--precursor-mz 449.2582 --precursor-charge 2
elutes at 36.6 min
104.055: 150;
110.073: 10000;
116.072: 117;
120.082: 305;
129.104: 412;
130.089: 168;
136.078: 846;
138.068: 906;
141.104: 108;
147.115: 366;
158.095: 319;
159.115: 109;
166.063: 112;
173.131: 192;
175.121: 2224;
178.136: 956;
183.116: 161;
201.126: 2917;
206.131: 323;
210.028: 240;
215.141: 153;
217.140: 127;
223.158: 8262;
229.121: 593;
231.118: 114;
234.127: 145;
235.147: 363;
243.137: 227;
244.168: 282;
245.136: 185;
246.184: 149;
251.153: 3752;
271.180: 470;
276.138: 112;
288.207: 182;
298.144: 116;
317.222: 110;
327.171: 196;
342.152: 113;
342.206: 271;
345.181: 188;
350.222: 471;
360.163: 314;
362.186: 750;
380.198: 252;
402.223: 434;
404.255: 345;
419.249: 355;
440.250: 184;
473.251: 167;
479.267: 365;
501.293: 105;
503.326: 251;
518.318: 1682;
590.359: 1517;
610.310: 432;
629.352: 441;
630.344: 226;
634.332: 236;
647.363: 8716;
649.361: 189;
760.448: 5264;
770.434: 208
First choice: HIEVMIR
Certainty: 0.99
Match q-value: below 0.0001 | Order taken from the database: none
Fragment matches: 175.121 is y1 | 288.207 is y2 | 419.249 is y3 | 518.318 is y4 | 647.363 is y5 | 760.448 is y6 | 251.153 is b2 | 380.198 is b3 | 479.267 is b4 | 610.310 is b5 | 158.095 is y1-NH3 | 271.180 is y2-NH3 | 402.223 is y3-NH3 | 501.293 is y4-NH3 | 629.352 is y5-H2O | 362.186 is b3-H2O | 223.158 is a2 | 440.250 is prec-H2O++ | 201.126 is EV-CO internal | 215.141 is IE-CO internal | 217.140 is MI-CO internal | 229.121 is EV internal | 231.118 is VM internal | 243.137 is IE internal | 245.136 is MI internal | 342.152 is EVM-H2O internal | 342.206 is IEV internal | 360.163 is EVM internal | 473.251 is IEVM internal | 104.055 is immonium M | 110.073 is immonium H

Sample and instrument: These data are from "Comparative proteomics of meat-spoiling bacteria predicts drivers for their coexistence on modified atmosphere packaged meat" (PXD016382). Sample conditions: material: bacterial cells; medium: meat simulation medium; time: exponential growth phase. Protein cleavage by trypsin. Acquisition details: instrument Q Exactive HF-X, fragmentation HCD.